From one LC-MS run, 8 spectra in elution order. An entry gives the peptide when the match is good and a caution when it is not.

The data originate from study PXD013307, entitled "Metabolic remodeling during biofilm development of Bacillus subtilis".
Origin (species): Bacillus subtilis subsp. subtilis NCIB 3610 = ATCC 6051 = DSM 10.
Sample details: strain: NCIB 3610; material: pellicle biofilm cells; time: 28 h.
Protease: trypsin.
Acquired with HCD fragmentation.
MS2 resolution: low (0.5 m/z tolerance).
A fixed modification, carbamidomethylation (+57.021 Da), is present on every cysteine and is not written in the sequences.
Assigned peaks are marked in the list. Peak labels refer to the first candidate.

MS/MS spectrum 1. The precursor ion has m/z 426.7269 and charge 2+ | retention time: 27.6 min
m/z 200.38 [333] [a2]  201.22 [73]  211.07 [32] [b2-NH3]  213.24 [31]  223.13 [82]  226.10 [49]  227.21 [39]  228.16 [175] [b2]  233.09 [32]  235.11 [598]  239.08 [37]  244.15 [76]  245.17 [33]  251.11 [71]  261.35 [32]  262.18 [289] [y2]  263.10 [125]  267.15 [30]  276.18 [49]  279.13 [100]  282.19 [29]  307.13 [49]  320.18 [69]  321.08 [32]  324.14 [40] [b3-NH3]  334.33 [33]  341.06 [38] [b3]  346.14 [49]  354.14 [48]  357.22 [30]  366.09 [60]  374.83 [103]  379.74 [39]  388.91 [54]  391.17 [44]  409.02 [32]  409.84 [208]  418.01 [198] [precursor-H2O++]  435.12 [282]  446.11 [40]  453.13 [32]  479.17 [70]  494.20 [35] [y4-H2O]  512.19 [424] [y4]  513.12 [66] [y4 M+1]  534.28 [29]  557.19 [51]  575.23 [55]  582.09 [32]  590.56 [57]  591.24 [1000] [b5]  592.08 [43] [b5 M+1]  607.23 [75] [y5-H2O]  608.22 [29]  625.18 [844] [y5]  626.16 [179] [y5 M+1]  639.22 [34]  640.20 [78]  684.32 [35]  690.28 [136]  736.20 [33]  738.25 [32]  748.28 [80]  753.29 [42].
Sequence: NILSYDK
Confidence: fair
Other contenders: none
Precursor neutral mass: 851.439 Da

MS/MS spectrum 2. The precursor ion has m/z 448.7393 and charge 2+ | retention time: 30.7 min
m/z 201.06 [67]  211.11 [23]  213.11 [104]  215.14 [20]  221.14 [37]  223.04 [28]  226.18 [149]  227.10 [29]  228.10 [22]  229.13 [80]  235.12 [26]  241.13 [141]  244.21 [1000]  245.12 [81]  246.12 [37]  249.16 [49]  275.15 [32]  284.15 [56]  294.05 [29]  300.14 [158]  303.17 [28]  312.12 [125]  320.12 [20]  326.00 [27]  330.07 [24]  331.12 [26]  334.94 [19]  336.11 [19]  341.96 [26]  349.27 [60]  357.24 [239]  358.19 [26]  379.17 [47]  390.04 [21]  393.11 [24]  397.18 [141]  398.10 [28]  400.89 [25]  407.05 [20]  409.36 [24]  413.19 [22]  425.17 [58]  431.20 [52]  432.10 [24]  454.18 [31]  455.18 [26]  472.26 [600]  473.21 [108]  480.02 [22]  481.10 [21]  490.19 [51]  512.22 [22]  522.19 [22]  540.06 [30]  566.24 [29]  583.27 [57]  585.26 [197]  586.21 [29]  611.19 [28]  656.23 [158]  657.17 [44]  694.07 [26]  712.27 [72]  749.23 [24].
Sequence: none found
Precursor neutral mass: 895.464 Da

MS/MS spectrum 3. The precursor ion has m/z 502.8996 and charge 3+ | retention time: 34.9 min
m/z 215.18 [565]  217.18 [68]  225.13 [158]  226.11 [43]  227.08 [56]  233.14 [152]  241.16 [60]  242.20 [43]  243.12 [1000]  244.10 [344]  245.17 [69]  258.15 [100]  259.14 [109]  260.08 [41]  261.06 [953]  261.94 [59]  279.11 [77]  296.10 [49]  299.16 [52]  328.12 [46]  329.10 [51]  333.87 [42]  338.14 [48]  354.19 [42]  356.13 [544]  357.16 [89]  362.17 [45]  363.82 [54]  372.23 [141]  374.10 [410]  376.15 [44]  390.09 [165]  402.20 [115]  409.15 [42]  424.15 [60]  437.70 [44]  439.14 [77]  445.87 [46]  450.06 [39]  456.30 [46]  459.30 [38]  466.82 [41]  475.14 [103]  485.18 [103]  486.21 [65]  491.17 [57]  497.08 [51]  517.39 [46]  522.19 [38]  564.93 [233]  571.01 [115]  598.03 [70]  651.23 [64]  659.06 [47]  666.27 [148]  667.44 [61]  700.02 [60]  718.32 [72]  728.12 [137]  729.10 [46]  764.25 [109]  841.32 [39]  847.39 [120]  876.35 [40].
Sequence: unknown
Precursor neutral mass: 1505.677 Da

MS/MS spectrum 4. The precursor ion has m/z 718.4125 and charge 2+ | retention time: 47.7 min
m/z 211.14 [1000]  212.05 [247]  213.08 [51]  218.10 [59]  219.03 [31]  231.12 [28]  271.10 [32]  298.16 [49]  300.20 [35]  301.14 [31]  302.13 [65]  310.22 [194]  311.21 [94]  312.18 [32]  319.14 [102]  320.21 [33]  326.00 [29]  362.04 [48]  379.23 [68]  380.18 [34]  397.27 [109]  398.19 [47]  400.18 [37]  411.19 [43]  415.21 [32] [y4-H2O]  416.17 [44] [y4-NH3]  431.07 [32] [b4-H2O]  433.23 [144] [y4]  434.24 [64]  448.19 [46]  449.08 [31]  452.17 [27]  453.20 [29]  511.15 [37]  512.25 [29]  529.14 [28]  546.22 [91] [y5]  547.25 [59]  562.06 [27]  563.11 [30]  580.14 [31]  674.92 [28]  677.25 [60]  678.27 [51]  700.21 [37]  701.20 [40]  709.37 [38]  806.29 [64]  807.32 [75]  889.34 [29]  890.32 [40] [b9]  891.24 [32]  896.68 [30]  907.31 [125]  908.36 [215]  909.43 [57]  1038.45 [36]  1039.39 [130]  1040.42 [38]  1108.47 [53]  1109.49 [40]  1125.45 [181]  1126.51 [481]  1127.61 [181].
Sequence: YADVLIGASLASKK
Confidence: tentative
Other contenders: none
Precursor neutral mass: 1434.810 Da

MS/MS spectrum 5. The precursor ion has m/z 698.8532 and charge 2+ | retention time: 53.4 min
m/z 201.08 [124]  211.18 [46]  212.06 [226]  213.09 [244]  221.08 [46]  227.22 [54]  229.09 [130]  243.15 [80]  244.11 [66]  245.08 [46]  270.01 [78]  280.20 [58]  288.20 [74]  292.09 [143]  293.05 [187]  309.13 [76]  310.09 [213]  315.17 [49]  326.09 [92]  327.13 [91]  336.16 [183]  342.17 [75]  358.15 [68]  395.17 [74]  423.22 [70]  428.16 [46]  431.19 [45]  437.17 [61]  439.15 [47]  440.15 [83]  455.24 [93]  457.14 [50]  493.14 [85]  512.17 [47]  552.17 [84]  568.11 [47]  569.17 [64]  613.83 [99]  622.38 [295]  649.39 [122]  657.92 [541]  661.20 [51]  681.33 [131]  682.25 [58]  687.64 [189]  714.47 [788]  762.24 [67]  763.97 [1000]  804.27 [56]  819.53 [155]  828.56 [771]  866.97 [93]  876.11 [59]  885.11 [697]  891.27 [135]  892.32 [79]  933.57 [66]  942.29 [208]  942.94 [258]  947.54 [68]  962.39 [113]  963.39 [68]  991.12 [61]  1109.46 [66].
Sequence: unknown
Precursor neutral mass: 1395.692 Da

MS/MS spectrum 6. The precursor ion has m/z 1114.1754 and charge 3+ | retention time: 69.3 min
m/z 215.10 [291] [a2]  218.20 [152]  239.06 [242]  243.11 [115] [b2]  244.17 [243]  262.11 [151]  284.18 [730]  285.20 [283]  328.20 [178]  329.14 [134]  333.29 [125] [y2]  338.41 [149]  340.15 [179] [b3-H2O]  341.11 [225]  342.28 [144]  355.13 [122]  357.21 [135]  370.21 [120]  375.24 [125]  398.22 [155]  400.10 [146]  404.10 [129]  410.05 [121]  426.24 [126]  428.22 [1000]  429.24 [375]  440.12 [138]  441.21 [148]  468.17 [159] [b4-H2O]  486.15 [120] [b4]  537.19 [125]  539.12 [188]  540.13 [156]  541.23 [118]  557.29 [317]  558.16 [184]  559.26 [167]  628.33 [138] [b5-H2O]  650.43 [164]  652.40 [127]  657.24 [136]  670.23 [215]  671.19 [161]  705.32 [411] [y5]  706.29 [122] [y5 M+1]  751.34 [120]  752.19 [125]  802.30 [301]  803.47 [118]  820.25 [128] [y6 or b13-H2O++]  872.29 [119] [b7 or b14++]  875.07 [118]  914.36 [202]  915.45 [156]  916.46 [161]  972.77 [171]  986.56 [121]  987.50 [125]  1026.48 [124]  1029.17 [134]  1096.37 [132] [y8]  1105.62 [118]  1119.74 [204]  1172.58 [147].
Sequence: ELDQCLLTEYEFDSDWSLFEDPFKWK
Confidence: good
Other contenders: none
Elemental formula: C155H214N32O49S
Theoretical neutral mass: 3339.4958 Da
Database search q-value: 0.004
Protein's organism: Bacillus subtilis
Precursor neutral mass: 3339.504 Da

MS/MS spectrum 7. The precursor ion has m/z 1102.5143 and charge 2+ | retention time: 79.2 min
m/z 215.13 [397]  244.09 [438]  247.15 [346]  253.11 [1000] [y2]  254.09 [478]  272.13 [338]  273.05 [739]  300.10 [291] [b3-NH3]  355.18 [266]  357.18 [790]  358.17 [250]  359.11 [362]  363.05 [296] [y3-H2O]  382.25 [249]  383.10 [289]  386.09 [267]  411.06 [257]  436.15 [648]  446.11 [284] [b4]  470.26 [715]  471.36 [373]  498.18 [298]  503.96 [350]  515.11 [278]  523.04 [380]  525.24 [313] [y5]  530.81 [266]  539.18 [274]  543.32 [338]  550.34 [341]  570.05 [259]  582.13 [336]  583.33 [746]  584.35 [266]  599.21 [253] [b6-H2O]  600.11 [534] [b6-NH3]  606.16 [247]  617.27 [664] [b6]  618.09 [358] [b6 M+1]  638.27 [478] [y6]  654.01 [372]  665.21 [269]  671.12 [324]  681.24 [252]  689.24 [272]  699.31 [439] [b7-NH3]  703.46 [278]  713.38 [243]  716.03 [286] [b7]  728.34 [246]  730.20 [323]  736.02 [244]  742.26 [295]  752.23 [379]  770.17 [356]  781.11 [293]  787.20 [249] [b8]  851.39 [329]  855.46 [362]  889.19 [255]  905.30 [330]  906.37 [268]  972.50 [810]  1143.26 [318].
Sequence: SNDENGVAYFIDQLLSGQYA
Confidence: good
Other contenders: none
Elemental formula: C97H142N24O35
Theoretical neutral mass: 2203.0069 Da
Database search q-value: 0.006
Protein's organism: Bacillus subtilis
Precursor neutral mass: 2203.014 Da

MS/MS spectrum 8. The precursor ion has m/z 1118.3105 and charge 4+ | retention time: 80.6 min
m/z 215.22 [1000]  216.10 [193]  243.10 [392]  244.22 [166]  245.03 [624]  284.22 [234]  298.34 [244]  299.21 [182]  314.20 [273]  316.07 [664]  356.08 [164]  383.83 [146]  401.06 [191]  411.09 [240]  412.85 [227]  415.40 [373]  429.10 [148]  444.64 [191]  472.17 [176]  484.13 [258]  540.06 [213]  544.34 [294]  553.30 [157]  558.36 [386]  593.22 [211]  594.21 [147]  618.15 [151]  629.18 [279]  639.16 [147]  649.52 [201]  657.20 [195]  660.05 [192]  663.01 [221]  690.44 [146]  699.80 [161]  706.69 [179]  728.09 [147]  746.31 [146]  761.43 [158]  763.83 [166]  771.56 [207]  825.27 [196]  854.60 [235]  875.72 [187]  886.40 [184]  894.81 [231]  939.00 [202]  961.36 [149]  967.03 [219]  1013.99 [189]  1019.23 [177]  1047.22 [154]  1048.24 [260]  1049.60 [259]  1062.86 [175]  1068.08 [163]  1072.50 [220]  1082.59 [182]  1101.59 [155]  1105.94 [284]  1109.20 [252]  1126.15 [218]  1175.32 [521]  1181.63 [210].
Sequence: unassigned
Precursor neutral mass: 4469.213 Da